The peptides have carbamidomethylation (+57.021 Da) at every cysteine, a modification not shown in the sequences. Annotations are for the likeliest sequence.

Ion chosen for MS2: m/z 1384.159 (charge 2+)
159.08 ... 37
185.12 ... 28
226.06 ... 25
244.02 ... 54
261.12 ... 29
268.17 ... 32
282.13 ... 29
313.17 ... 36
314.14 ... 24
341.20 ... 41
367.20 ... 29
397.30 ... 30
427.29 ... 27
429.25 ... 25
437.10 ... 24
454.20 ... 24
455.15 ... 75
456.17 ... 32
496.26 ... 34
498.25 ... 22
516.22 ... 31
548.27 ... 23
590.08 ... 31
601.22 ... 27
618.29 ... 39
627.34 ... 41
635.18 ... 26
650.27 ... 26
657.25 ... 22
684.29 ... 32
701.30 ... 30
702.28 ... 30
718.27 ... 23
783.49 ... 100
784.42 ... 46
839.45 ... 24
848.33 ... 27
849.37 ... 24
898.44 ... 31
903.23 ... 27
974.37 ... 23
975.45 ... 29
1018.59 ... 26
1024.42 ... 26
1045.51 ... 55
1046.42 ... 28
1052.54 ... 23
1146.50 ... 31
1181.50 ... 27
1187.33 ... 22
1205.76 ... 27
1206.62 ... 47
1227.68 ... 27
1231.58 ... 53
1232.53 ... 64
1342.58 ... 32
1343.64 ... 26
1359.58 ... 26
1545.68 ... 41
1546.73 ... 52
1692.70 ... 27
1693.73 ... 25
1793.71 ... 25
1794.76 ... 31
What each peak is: 159.08 -> W immonium, 226.06 -> b2-H2O, 244.02 -> b2, 268.17 -> y2, 367.20 -> y3, 437.10 -> b4-NH3, 454.20 -> b4, 496.26 -> y4, 627.34 -> y5, 783.49 -> y7, 784.42 -> y7 M+1, 898.44 -> y8, 974.37 -> b8, 1045.51 -> y9, 1046.42 -> y9 M+1, 1231.58 -> y10, 1342.58 -> y11-NH3, 1343.64 -> y11-NH3 M+1, 1359.58 -> y11, 1545.68 -> y12, 1692.70 -> y13, 1693.73 -> y13 M+1, 1793.71 -> y14, 1794.76 -> y14 M+1
Peptide: ENLPGWNYTFWQWFDGVMEVLK[Label:13C(6)15N(2)]
ID confidence: 99%
Alternative assignments: n/a
Chemical formula: C127[13C]6H179N27[15N]2O34S; Monoisotopic mass: 2766.3032 Da; Intensity explained: 41%; Protein: Signal transducer and activator of transcription 5A (STAT5A, P42229); Location: 561-582; Organism: Homo sapiens

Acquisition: The analysed material came from Homo sapiens. Instrument | Orbitrap Fusion. Fragment masses are of low resolution, good to about 0.5 m/z.